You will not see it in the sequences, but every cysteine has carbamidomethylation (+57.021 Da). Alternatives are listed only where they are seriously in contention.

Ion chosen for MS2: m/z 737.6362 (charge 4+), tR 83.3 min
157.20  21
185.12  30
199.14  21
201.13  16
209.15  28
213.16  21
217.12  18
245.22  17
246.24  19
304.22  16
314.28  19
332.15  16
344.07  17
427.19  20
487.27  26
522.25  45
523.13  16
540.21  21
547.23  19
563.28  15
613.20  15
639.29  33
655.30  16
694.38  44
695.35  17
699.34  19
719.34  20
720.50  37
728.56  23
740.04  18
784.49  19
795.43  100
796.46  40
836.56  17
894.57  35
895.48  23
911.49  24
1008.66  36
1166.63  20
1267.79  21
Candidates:
* EPPSFVQKPDPMDVLTGTNVTFTSIVK - 90%
Calculated monoisotopic mass: 2946.5049 Da
Precursor mass error: +3.7 ppm
Share of listed intensity explained: 49%
Cleavages seen: 10 of 26
Protein: Titin (TTN, Q8WZ42)
Location: 8700-8726
Protein's organism: Homo sapiens
Residues whose order the peaks leave open: E1-D10, P11-V14, G17-T18, T23-I25, V26-K27
Matched peaks:
157.20  21 [?]
185.12  30 [?]
199.14  21 [a2]
201.13  16 [?]
209.15  28 [b2-18]
213.16  21 [?]
217.12  18 [?]
245.22  17 [?]
246.24  19 [y2]
304.22  16 [?]
314.28  19 [?]
332.15  16 [?]
344.07  17 [?]
427.19  20 [?]
487.27  26 [?]
522.25  45 [?]
523.13  16 [?]
540.21  21 [b5-18]
547.23  19 [y5]
563.28  15 [b10^2+]
613.20  15 [?]
639.29  33 [b6-18]
655.30  16 [?]
694.38  44 [y6]
695.35  17 [y6 iso1]
699.34  19 [?]
719.34  20 [?]
720.50  37 [?]
728.56  23 [?]
740.04  18 [?]
784.49  19 [b14^2+]
795.43  100 [y7]
796.46  40 [y7 iso1]
836.56  17 [?]
894.57  35 [y8]
895.48  23 [?]
911.49  24 [?]
1008.66  36 [y9]
1166.63  20 [y11]
1267.79  21 [y12]

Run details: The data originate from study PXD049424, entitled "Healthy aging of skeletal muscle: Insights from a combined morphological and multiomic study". The origin of the sample is Homo sapiens. Sample details: material: skeletal muscle biopsy; clinical group: healthy (no neuromuscular disorder); extract: whole tissue protein lysate, tryptic digest. Protease used: trypsin. How were the spectra acquired? On Orbitrap Fusion Lumos, using HCD. Expect fragment mass errors of up to 0.5 m/z.